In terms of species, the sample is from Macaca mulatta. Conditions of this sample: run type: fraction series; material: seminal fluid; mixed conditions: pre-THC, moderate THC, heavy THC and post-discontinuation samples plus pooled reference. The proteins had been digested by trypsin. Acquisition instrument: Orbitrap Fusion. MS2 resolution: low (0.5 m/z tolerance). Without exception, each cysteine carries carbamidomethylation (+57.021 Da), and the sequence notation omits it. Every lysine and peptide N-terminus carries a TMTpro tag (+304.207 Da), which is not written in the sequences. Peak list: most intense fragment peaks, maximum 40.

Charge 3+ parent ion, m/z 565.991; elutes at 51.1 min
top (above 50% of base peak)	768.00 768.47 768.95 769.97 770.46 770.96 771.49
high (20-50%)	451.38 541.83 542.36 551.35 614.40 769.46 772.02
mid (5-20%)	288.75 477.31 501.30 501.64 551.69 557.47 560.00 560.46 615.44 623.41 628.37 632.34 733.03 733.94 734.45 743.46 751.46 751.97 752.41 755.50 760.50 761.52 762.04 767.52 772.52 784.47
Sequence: RDITYEYK
Probability correct: 90%
PTMs: only the fixed ones
Bonds covered: 4 of 7
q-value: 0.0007
Measured neutral mass: 1694.951 Da
Order not fixed by the main ion series: R1-D2, I3-Y5
Assignments:
| m/z | ion |
|---|---|
| 451.38 | y1 |
| 614.40 | y2 |
| 743.46 | y3 |
| 288.75 | b2(2+) |
| 477.31 | b5(2+) |
| 541.83 | b6(2+) |
| 623.41 | b7(2+) |
| 615.44 | y2 13C |